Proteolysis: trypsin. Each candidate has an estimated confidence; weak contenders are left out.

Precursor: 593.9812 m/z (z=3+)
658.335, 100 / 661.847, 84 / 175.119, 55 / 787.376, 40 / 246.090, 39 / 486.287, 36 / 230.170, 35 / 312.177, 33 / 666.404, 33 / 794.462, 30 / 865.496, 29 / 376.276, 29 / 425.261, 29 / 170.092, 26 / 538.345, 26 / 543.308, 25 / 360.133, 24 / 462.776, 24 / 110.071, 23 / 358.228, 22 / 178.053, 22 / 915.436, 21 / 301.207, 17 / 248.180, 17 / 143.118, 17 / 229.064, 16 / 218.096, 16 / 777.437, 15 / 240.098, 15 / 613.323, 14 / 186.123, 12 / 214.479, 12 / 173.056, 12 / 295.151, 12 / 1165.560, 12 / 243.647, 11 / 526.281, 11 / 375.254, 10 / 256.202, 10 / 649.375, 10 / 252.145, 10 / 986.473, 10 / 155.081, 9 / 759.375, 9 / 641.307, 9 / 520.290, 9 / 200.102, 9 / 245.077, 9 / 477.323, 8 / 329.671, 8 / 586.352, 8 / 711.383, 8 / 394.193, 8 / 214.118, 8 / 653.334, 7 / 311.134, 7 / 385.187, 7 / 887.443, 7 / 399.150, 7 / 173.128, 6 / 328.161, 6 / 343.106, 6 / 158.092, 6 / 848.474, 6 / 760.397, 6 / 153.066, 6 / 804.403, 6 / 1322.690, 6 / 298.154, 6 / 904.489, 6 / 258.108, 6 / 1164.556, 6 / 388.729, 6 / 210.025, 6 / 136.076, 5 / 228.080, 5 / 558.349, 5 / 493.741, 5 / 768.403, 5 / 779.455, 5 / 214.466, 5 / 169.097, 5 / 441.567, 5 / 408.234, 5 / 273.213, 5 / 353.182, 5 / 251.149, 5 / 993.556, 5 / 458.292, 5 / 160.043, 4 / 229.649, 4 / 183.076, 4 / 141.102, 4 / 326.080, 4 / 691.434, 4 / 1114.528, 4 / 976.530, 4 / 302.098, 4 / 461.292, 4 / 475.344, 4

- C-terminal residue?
  Arginine [R].

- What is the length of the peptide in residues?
  Peptide length = 14 residues.

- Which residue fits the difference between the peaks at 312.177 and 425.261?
  The gap comes to 113.084. The residue that fits is leucine or isoleucine (L/I), residue mass 113.084.

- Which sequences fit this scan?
  - [+229.1629]-AGQGDEQAQQLIHR: 99%

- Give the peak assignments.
  * 175.119 = y1
* 312.177 = y2
* 425.261 = y3
* 538.345 = y4
* 666.404 = y5
* 794.462 = y6
* 865.496 = y7
* 993.556 = y8
* 301.207 = b1
* 358.228 = b2
* 486.287 = b3
* 543.308 = b4
* 658.335 = b5
* 787.376 = b6
* 915.436 = b7
* 986.473 = b8
* 1114.528 = b9
* 158.092 = y1-NH3
* 295.151 = y2-NH3
* 408.234 = y3-NH3
* 649.375 = y5-NH3
* 777.437 = y6-NH3
* 848.474 = y7-NH3
* 976.530 = y8-NH3
* 526.281 = b4-NH3
* 641.307 = b5-NH3
* 273.213 = a1
* 458.292 = a3
* 887.443 = a7
* 173.056 = int(GD)
* 200.102 = int(QA)
* 240.098 = int(EQ-H2O)
* 245.077 = int(DE)
* 251.149 = int(IH)
* 258.108 = int(EQ)
* 302.098 = int(GDE)
* 328.161 = int(QAQ)
* 110.071 = imm(H)
* 230.170 = intact tag

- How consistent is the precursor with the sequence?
  Compared with the calculated m/z (593.9815), the error amounts to -0.5 ppm.